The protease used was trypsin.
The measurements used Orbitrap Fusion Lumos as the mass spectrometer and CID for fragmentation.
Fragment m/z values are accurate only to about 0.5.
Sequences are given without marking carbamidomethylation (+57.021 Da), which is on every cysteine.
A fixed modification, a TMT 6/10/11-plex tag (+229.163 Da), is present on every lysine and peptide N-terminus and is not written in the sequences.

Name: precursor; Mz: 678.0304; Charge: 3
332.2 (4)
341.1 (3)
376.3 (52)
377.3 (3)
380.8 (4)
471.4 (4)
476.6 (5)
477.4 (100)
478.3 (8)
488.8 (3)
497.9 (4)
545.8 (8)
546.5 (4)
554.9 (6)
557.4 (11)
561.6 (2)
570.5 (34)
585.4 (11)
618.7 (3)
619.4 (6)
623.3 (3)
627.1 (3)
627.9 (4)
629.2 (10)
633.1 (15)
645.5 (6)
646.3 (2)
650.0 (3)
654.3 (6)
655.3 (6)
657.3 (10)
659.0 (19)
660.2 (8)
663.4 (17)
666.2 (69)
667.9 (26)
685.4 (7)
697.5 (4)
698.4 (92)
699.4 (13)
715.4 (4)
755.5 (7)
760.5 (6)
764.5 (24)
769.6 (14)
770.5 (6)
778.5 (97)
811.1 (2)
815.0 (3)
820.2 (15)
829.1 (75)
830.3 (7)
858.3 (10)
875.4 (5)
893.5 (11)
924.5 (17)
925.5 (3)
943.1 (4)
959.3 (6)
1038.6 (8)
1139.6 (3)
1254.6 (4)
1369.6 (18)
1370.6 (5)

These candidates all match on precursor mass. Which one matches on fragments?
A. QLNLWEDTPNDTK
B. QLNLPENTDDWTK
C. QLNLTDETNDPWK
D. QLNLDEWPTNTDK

Selected: B, QLNLPENTDDWTK.

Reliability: 99%
Ions assigned: y3(2+) (332.2) | y1 (376.3) | y1+i (377.3) | b2 (471.4) | y2 (477.4) | y2+i (478.3) | y6-H2O(2+) (488.8) | y6(2+) (497.9) | y7-H2O(2+) (545.8) | y7(2+) (554.9) | a3 (557.4) | b8(2+) (570.5) | b3 (585.4) | b9(2+) (627.9) | y3-H2O (645.5) | y9-H2O(2+) (659.0) | y3 (663.4) | y9(2+) (667.9) | b10(2+) (685.4) | b4 (698.4) | b4+i (699.4) | y10-H2O(2+) (715.4) | y4-H2O (760.5) | b11-H2O(2+) (769.6) | b11(2+) or y4 (778.5) | b12-H2O(2+) (820.2) | b12(2+) (829.1) | y5-H2O (875.4) | y5 (893.5) | b6 (924.5) | b6+i (925.5) | b7 (1038.6) | b8 (1139.6) | b9 (1254.6) | b10 (1369.6) | b10+i (1370.6)